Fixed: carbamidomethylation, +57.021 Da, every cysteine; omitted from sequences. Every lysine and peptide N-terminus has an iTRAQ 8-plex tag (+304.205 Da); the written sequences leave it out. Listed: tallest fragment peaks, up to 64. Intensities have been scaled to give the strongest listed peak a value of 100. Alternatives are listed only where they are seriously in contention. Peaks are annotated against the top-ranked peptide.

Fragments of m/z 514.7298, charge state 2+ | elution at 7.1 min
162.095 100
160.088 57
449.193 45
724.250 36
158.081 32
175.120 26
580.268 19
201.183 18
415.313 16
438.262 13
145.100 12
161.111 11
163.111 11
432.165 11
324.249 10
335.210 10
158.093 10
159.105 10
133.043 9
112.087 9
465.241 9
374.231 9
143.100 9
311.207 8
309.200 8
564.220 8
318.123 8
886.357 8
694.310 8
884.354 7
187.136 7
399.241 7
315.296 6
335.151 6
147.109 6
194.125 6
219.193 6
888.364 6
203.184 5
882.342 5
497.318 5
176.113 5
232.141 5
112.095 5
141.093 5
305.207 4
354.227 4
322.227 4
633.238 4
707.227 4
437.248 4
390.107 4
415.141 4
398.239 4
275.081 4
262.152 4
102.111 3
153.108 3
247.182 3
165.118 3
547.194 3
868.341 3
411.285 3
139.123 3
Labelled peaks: y4+ = 335.151, y5+ +N = 449.193, y6+ +D = 564.220, b1+ +C = 465.241, b2+ +D = 580.268, b3+ +N = 694.310, y5-NH3+ = 432.165, y6-NH3+ = 547.194, a1+ = 437.248, Imm-C(cam) = 133.043, cleaved tag = 305.207
ID: CDNTAGS, favoured
Neutral mass: 1027.445 Da

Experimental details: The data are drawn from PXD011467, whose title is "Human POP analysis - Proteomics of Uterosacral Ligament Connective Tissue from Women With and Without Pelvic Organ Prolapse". Sampled organism(s): Homo sapiens. Conditions of this sample: material: uterosacral ligament connective tissue. The protease used was trypsin. Acquired on Q Exactive.